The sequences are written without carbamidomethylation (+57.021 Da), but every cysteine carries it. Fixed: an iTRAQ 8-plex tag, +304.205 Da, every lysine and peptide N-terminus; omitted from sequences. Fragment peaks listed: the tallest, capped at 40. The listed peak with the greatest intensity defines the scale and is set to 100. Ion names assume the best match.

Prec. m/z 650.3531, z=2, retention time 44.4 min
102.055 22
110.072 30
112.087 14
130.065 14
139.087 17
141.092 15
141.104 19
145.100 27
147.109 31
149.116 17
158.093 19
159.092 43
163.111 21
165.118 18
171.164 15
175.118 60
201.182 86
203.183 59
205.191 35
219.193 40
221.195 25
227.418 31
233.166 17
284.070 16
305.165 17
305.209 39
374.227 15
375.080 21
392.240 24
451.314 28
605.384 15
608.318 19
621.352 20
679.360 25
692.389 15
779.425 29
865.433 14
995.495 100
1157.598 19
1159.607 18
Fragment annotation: 175.118 (y1) | 621.352 (y4) | 692.389 (y5) | 779.425 (y6) | 392.240 (b1) | 608.318 (b3) | 679.360 (b4) | 865.433 (b5) | 158.093 (y1-NH3) | 305.165 (y2-NH3) | 102.055 (immonium E) | 112.087 (immonium R-NH3) | 159.092 (immonium W)
ID: SESAWLFR
Estimated probability: 99%
Also possible: none in contention
Calculated monoisotopic mass: 1298.6926 Da
Precursor neutral mass: 1298.692 Da

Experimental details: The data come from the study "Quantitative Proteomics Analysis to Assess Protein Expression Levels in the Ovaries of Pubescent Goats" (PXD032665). Organism(s): Capra hircus. Cleaved with trypsin. Spectrometer: Q Exactive HF.